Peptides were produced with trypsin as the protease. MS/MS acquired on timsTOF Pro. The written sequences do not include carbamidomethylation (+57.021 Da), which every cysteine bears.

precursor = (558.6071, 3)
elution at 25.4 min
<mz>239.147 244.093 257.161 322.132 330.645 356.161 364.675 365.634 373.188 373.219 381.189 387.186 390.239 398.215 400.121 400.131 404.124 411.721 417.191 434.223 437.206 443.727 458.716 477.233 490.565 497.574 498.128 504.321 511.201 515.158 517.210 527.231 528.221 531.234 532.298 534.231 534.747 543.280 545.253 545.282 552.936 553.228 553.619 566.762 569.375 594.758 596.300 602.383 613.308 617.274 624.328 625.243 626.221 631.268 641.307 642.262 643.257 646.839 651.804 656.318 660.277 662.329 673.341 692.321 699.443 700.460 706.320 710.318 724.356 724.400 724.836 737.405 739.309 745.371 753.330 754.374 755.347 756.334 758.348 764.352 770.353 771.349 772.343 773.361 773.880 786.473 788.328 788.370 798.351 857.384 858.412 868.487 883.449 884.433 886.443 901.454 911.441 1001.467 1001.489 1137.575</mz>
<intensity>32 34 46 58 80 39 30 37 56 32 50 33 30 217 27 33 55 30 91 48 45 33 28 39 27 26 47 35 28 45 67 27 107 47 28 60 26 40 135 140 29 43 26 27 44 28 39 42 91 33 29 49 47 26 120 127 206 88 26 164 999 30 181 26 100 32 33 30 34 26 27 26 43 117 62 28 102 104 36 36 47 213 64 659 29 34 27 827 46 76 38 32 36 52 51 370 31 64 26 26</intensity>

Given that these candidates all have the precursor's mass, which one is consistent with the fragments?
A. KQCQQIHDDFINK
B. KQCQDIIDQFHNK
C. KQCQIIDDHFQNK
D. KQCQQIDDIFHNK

Option: B; peptide: KQCQDIIDQFHNK. Matched b and y ions: 6 for A, 16 for B, 10 for C and 8 for D.

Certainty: 0.99
Assignments:
- y3, 398.22
- y4, 545.28
- y5, 673.34
- y6, 788.37
- y7, 901.45
- b2, 257.16
- b3, 417.19
- b4, 545.25
- b5, 660.28
- b5^2+, 330.65
- b6, 773.36
- b6^2+, 387.19
- b7, 886.44
- b7^2+, 443.73
- b8, 1001.47
- b12^2+, 764.35
- y3-NH3, 381.19
- y5-NH3, 656.32
- y6-H2O, 770.35
- y6-NH3, 771.35
- y7-H2O, 883.45
- y7-NH3, 884.43
- b2-H2O, 239.15
- b4-NH3, 528.22
- b5-H2O, 642.26
- b5-NH3, 643.26
- b5-NH3^2+, 322.13
- b6-H2O, 755.35
- b6-NH3, 756.33
- a6, 745.37
- prec-NH3^3+, 552.94
- int(QD), 244.09
- int(CQD), 404.12
- int(CQDI), 517.21